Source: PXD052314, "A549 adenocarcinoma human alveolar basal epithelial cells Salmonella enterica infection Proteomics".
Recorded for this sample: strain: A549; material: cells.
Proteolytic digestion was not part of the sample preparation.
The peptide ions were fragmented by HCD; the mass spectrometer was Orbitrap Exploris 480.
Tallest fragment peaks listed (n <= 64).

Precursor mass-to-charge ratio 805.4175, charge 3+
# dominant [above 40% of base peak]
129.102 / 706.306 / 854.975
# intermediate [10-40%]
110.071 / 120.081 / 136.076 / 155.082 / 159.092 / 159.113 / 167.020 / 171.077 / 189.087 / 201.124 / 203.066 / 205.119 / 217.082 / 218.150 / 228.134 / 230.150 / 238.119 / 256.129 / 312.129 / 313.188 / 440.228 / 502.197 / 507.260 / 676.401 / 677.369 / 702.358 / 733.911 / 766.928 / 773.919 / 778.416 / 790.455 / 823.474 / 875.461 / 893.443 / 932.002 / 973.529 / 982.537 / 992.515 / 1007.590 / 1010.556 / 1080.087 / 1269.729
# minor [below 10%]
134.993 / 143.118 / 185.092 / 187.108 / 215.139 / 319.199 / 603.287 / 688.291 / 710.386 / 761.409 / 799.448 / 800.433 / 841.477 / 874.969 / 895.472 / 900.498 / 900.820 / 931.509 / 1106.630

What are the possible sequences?
SSHKYVPRAILVDLEPGTMDSV (99%)

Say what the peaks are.
ion	m/z
b15++	854.975
y7	706.306
H immonium	110.071
int. PGTMD	502.197
b13++	733.911
b14++	790.455
Y immonium	136.076
y2	205.119
int. PGT	256.129
b18-H2O++	973.529
b17++	932.002
b3	312.129
b4	440.228
b6	702.358
int. PGT-H2O	238.119
b12++	676.401
b18++	982.537
y7-H2O	688.291
b5	603.287
y2-H2O	187.108

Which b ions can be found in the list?
b3, b4, b5, b6, b12, b13, b14, b15, b17 and b18.

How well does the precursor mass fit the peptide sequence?
The m/z should be 805.4177 in theory, so the error is -0.2 ppm.

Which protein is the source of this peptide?
Tubulin beta-3 chain (TUBB3, Q13509, Homo sapiens), residues 55 to 76.

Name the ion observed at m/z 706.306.
The peak at m/z 706.306 is y7: the last 7 residues (PGTMDSV), charge 1+.